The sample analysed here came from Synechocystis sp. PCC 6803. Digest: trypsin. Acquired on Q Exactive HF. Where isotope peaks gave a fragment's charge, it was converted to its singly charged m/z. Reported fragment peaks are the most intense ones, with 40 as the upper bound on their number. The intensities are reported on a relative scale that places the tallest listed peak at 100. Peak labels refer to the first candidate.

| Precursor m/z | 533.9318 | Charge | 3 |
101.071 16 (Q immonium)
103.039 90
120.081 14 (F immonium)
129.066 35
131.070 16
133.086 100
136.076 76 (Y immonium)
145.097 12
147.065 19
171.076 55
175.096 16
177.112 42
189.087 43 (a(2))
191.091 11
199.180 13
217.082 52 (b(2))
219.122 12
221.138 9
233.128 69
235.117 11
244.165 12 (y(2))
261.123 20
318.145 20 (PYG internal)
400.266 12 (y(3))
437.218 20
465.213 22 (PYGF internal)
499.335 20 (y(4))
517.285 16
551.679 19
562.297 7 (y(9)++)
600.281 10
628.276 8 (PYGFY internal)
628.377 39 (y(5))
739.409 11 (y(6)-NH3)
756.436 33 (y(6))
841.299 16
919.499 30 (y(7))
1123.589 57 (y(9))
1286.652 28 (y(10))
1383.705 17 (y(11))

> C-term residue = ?
Lysine (K).

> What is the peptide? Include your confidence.
TDPYGFYQEVRPK (prob. 0.99)

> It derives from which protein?
1,4-alpha-glucan branching enzyme GlgB (glgB, P52981), residues 206 to 218.

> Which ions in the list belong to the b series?
b2.

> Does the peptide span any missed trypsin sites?
Zero missed sites.

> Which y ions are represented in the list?
y2, y3, y4, y5, y6, y7, y9, y10 and y11.